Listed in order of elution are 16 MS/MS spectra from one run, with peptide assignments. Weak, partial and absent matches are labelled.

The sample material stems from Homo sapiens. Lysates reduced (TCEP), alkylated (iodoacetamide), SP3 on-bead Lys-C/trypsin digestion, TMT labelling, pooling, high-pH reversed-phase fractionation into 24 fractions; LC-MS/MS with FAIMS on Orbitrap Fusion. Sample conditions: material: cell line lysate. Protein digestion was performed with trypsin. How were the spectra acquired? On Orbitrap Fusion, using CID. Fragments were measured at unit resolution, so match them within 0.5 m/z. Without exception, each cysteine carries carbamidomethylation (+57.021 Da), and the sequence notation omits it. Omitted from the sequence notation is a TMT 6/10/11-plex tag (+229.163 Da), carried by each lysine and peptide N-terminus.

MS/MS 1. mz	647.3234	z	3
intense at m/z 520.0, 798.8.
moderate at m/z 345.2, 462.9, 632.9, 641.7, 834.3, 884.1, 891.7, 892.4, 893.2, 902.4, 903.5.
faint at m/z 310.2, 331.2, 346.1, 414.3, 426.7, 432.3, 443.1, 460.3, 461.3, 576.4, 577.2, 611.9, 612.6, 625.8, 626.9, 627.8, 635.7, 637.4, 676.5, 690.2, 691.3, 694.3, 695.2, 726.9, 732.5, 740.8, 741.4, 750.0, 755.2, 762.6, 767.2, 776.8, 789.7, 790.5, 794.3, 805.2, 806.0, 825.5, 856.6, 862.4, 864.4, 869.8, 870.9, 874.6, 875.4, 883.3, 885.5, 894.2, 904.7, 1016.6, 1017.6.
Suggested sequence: TTPNSGDVQVTEDAVR with a sodium ion in place of a proton (+21.982 Da); the site is not settled
Certainty: low, 40%
Interpreted peaks: b13^2 at 798.8 | b14^2 at 834.3 | b7^2 at 462.9 | y3 at 345.2 | prec-H2O^3 at 641.7 | b15^2 at 883.3 | y9 at 1016.6 | y4 at 460.3 | y14^2 at 755.2 | b9^2 at 576.4 | y9 iso1 at 1017.6 | b2 at 432.3 | b11^2 at 676.5 | b1 at 331.2 | y4 iso1 at 461.3 | b2-H2O at 414.3 | b10^2 at 625.8

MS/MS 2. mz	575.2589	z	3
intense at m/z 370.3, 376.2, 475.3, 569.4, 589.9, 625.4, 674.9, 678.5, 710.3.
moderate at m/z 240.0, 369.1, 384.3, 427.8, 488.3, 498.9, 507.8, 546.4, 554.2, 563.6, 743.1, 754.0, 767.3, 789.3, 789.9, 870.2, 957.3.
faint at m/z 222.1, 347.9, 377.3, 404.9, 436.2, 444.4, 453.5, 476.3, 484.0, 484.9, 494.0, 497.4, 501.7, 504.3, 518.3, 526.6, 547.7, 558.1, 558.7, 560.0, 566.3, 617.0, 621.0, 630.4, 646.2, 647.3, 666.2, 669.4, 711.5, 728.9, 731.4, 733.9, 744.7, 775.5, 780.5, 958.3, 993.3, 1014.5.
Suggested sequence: LTWHSCPEDEAQ + a sodium ion in place of a proton (+21.982 Da) (site open)
Certainty: fairly high, 90%
Interpreted peaks: prec-H2O^3 at 569.4 | b9^2 at 678.5 | y6 at 710.3 | y8 at 957.3 | b5^2 at 427.8 | b10^2 at 754.0 | b11^2 at 789.3 | y3 at 369.1 | b6-H2O^2 at 498.9 | b4^2 at 384.3 | b6^2 at 507.8 | y7 at 870.2 | b4 at 767.3 | y8 iso1 at 958.3 | y9^2 at 547.7 | b3 at 630.4 | y6 iso1 at 711.5 | y4 at 484.0 | b8^2 at 621.0 | b6 at 1014.5 | b2 at 444.4

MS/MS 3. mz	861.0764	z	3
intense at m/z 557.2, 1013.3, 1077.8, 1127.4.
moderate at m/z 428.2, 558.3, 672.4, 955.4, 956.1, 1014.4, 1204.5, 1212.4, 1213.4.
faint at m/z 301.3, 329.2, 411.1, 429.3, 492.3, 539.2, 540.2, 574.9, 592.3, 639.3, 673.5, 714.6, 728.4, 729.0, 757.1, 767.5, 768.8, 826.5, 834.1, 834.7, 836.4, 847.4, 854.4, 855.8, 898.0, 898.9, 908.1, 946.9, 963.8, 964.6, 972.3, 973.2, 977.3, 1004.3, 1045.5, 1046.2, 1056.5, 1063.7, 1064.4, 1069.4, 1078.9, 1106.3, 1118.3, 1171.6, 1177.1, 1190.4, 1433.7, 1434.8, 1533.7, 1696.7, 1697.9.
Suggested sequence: unknown

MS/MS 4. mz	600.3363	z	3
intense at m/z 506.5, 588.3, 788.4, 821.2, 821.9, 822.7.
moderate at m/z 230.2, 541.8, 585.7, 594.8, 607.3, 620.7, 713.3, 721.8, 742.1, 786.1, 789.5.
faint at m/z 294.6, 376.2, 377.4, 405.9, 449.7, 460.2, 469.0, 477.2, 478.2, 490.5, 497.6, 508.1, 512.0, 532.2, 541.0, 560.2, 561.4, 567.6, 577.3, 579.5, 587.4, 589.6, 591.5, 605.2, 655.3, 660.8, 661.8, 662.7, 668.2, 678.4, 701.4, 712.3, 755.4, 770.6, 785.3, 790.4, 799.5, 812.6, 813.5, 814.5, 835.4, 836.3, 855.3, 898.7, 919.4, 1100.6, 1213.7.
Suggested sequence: not identified

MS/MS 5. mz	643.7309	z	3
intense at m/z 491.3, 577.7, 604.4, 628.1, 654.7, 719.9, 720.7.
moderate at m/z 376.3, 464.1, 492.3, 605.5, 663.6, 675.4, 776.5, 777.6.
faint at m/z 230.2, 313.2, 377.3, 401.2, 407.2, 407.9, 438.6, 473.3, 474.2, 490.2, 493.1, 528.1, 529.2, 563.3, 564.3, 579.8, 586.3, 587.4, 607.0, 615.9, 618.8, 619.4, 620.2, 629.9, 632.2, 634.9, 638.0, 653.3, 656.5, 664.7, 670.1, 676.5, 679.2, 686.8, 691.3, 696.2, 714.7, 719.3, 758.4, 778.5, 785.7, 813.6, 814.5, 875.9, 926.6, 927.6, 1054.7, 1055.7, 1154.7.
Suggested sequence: AAVGSVVLQVTALDK
Certainty: high, 99%
Interpreted peaks: b12-H2O^2 at 654.7 | y2 at 491.3 | b10^2 at 577.7 | b13^2 at 719.9 | b11^2 at 628.1 | y3 at 604.4 | b12^2 at 663.6 | y1 at 376.3 | b14^2 at 777.6 | b8^2 at 464.1 | y5 at 776.5 | y3 iso1 at 605.5 | y4 at 675.4 | y2 iso1 at 492.3 | b11-H2O^2 at 618.8 | y4 iso1 at 676.5 | y2-H2O at 473.3 | b7^2 at 407.2 | b7 at 813.6 | y3-H2O at 586.3 | y1 iso1 at 377.3 | y5-H2O at 758.4 | b8 at 926.6 | y2-H2O iso1 at 474.2 | b8 iso1 at 927.6

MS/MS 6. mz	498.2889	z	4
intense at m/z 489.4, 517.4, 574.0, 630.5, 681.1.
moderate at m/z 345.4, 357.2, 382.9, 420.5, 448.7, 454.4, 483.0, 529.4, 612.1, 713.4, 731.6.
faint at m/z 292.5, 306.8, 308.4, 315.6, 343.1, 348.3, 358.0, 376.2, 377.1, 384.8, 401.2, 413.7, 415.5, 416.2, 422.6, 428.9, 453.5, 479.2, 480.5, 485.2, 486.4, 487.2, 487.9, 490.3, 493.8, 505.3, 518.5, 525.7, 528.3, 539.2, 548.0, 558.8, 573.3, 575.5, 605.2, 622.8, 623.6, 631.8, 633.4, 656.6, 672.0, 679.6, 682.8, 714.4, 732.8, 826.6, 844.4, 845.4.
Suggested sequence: unknown

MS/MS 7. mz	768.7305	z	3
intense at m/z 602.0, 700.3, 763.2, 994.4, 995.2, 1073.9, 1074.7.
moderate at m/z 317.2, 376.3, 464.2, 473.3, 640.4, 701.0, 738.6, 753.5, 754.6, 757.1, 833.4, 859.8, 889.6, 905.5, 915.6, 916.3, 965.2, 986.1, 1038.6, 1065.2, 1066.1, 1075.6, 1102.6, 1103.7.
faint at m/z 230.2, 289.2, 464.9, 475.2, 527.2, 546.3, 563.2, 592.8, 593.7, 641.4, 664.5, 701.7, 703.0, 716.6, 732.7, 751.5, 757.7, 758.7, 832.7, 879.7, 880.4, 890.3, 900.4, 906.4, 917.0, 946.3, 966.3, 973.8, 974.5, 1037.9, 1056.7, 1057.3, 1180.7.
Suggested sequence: SPLIIFSDCDMNNAVK plus a sodium ion in place of a proton (+21.982 Da), site not determined
Certainty: fairly high, 90%
Interpreted peaks: y8^2 at 602.0 | y15^2 at 994.4 | b10^2 at 700.3 | b15^2 at 965.2 | y6 at 905.5 | b8 at 1102.6 | y1 at 376.3 | b5 at 753.5 | b4 at 640.4 | b14^2 at 915.6 | b1 at 317.2 | b11-H2O^2 at 757.1 | b5 iso1 at 754.6 | y13^2 at 889.6 | y6 iso1 at 906.4 | y12^2 at 832.7 | y10^2 at 703.0 | a1 at 289.2 | b3 at 527.2 | b6 at 900.4 | y3 at 546.3 | b4 iso1 at 641.4 | y8-H2O^2 at 592.8

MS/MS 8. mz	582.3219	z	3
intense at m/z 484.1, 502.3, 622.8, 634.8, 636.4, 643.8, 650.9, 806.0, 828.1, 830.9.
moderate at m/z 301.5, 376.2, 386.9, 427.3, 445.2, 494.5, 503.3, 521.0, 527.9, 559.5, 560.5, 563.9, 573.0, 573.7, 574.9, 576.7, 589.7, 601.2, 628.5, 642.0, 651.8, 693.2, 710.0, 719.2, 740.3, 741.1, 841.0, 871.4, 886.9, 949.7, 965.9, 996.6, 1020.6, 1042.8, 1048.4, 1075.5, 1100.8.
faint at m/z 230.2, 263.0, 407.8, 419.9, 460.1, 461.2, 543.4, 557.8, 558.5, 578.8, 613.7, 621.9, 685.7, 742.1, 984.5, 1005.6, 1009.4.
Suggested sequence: YFSLPFCVGS(-18.01)K
Certainty: fairly high, 90%
Interpreted peaks: b9^2 at 650.9 | y3 at 502.3 | y2-H2O at 427.3 | b7^2 at 573.0 | prec-H2O^3 at 576.7 | y2 at 445.2 | y4 at 601.2 | b4 at 740.3 | y1 at 376.2 | b9-H2O^2 at 642.0 | b6 at 984.5 | b10^2 at 685.7 | y7 at 1005.6

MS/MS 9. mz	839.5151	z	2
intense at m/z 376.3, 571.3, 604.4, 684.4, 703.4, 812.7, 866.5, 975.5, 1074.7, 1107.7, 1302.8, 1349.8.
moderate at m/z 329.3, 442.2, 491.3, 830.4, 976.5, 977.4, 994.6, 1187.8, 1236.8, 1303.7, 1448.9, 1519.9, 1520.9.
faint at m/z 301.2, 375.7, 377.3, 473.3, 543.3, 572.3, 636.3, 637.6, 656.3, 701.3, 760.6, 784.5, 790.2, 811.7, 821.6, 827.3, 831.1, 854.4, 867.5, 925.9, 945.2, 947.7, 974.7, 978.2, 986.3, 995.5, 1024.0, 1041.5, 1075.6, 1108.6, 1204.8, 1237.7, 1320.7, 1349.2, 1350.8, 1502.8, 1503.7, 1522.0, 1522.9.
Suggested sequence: VLELQYVLDK
Certainty: high, 99%
Interpreted peaks: b9 at 1302.8 | y1 at 376.3 | b3 at 571.3 | b5 at 812.7 | y9 at 1349.8 | b7 at 1074.7 | b6 at 975.5 | y7 at 1107.7 | y5 at 866.5 | y3 at 604.4 | y4 at 703.4 | b4 at 684.4 | y8 at 1236.8 | b8 at 1187.8 | y6 at 994.6 | b1 at 329.3 | y2 at 491.3 | b2 at 442.2 | b9 iso1 at 1303.7 | prec-H2O^2 at 830.4 | b6 iso1 at 976.5 | a1 at 301.2 | y7 iso1 at 1108.6 | y5 iso1 at 867.5 | a5 at 784.5 | a3 at 543.3 | a6 at 947.7 | y1 iso1 at 377.3 | y9 iso1 at 1350.8 | y2-H2O at 473.3 | b3 iso1 at 572.3 | b7 iso1 at 1075.6 | y6 iso1 at 995.5 | y8 iso1 at 1237.7

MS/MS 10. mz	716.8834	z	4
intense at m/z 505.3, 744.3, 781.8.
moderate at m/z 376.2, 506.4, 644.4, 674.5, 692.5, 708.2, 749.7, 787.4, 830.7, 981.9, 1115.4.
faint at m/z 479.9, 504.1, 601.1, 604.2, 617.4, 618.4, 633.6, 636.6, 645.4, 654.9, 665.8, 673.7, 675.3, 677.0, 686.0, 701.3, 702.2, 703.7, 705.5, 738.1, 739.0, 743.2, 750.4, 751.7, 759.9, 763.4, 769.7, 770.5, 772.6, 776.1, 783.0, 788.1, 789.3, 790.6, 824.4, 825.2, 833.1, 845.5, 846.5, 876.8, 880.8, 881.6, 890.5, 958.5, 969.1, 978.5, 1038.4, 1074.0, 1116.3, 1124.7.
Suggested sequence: DQMLQIQNSTEPDPLLATLEK with a sodium ion in place of a proton (+21.982 Da) (unlocalised)
Certainty: fairly high, 90%
Interpreted peaks: y2 at 505.3 | y1 at 376.2 | b15^2 at 981.9 | y2 iso1 at 506.4 | b9^2 at 644.4 | y10^2 at 674.5 | b11-H2O^2 at 750.4 | b17^2 at 1074.0 | y3 at 618.4 | b10-H2O^2 at 686.0 | y12^2 at 789.3 | b8^2 at 601.1 | b5 at 845.5 | b6 at 958.5 | y13^2 at 833.1 | b3 at 604.2 | b5 iso1 at 846.5

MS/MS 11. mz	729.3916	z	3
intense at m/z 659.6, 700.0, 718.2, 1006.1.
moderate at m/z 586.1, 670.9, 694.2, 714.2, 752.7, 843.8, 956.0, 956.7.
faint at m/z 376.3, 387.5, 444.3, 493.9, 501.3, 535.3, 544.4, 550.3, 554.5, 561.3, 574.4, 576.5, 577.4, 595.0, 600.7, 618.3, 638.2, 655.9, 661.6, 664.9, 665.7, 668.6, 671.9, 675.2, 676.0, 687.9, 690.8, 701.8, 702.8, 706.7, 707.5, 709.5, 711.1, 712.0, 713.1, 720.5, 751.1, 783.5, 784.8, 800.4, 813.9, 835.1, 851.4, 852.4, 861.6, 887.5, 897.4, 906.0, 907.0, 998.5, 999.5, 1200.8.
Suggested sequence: IPNFWVTTFVNHPQVSA
Certainty: fairly high, 90%
Interpreted peaks: b10^2 at 718.2 | b9-H2O^2 at 659.6 | b8-H2O^2 at 586.1 | b12^2 at 843.8 | b14^2 at 956.0 | b6^2 at 493.9 | y8 at 851.4 | y9 at 998.5 | y6 at 638.2 | y5 at 501.3 | y8 iso1 at 852.4 | y9 iso1 at 999.5 | b5 at 887.5 | y10^2 at 550.3

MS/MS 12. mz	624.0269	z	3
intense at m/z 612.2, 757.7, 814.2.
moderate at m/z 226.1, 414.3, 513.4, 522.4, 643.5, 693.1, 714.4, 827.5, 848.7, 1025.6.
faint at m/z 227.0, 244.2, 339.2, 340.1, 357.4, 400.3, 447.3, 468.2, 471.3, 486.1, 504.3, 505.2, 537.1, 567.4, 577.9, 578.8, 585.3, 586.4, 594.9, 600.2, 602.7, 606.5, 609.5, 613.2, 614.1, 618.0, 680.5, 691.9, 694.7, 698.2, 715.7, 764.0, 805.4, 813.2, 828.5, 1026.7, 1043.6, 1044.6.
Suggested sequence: AAVENLPTFLVELS(-18.01)R
Certainty: fairly high, 90%
Interpreted peaks: b13^2 at 814.2 | b12^2 at 757.7 | b8^2 or y9-H2O^2 at 513.4 | y2-H2O at 226.1 | b6 at 827.5 | y7-H2O^2 or b6^2 at 414.3 | b11^2 at 693.1 | b5 at 714.4 | b14^2 at 848.7 | b10^2 at 643.5 | b8 at 1025.6 | y9^2 at 522.4 | b9-H2O^2 at 577.9 | y9 at 1043.6 | y5-H2O at 567.4 | b8 iso1 at 1026.7 | y2 at 244.2 | y4-H2O at 468.2 | y3-H2O at 339.2 | y9 iso1 at 1044.6 | y5 at 585.3 | y4 at 486.1

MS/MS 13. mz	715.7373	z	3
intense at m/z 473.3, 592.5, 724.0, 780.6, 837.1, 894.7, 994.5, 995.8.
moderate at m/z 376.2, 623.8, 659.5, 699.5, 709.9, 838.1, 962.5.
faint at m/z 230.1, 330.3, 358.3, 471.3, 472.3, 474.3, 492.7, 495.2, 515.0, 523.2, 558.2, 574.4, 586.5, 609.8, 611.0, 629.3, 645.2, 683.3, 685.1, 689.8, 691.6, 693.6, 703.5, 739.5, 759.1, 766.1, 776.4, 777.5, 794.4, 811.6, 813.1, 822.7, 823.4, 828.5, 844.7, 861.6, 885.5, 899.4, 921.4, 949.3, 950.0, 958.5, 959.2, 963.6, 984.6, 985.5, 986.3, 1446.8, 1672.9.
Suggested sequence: QLSAFGEYVAEILPK + a sodium ion in place of a proton (+21.982 Da) (site open)
Certainty: fairly high, 90%
Interpreted peaks: y2 at 473.3 | b12^2 at 780.6 | b13^2 at 837.1 | b11^2 at 724.0 | y14^2 at 894.7 | prec-H2O^3 at 709.9 | b10^2 at 659.5 | y4 at 699.5 | y1 at 376.2 | b9^2 at 623.8 | y3 at 586.5 | b1 or y1-H2O at 358.3 | y11^2 at 759.1 | y2 iso1 at 474.3 | b8^2 at 574.4 | b11 at 1446.8 | y12^2 at 794.4 | b2 at 471.3 | y5 at 828.5 | y5-NH3 at 811.6 | b13 at 1672.9 | b5 at 776.4 | a1 at 330.3 | b3 at 558.2 | b4 at 629.3 | b7^2 at 492.7

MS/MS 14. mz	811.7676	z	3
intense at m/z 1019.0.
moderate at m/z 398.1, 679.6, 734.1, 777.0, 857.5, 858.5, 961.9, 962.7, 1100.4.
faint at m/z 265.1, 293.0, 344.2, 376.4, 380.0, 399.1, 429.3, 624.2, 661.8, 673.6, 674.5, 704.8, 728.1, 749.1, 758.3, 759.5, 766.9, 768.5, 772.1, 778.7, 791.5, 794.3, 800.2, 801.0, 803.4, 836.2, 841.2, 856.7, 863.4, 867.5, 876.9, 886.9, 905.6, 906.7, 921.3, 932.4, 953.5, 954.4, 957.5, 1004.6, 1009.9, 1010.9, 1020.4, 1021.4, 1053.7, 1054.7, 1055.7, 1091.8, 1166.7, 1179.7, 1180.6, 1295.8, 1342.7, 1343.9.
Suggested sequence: NPFGLVPVLENSQGQLIYES
Certainty: fairly high, 90%
Interpreted peaks: b17^2 at 1019.0 | b6 at 857.5 | b18^2 at 1100.4 | b6 iso1 at 858.5 | b16^2 at 961.9 | y3 at 398.1 | b5 at 758.3 | b12^2 at 749.1 | b8 at 1053.7 | b15^2 at 905.6 | y5 at 624.2 | b1 at 344.2 | y7-H2O at 791.5 | b9 at 1166.7 | y3 iso1 at 399.1 | b10 at 1295.8

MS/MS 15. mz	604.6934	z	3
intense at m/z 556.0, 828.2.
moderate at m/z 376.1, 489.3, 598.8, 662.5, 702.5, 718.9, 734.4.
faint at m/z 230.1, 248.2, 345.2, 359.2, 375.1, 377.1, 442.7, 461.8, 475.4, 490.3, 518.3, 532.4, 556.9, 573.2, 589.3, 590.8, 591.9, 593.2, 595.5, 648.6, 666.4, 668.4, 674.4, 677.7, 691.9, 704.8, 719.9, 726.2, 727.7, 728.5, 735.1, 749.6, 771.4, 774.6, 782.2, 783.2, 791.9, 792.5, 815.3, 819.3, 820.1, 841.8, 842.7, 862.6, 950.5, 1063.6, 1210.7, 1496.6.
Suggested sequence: no confident match

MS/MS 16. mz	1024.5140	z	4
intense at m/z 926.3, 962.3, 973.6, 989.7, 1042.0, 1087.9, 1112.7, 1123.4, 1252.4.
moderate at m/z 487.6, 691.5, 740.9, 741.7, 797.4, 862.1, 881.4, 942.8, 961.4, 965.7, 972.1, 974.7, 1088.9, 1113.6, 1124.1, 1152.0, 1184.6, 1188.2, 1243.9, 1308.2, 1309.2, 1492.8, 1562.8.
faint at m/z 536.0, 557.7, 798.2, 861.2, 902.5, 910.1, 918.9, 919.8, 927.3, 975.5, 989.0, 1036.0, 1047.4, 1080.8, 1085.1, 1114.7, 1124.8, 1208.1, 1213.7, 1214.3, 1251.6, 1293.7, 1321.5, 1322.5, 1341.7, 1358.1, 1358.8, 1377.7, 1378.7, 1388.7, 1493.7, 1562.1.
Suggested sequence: FHSGWEPPVDVLQEAPWEVEGLASAPIEEVSPVSR with a sodium ion in place of a proton (+21.982 Da); the site is not settled
Certainty: low, 40%
Interpreted peaks: b14^2 at 926.3 | y20^2 at 1087.9 | b6 at 973.6 | y21^2 at 1123.4 | y10 at 1112.7 | y17^2 at 881.4 | b15^2 at 961.4 | y10 iso1 at 1113.6 | b11^2 at 740.9 | b10^2 at 691.5 | y24^2 at 1308.2 | b6 iso1 at 974.7 | b12^2 at 797.4 | b6^2 at 487.6 | y29^2 at 1562.1 | y8 at 902.5 | y23^2 at 1251.6 | b19-H2O^2 at 1208.1 | b7^2 at 536.0 | y25^2 at 1358.1 | y13 at 1341.7 | b22^2 at 1377.7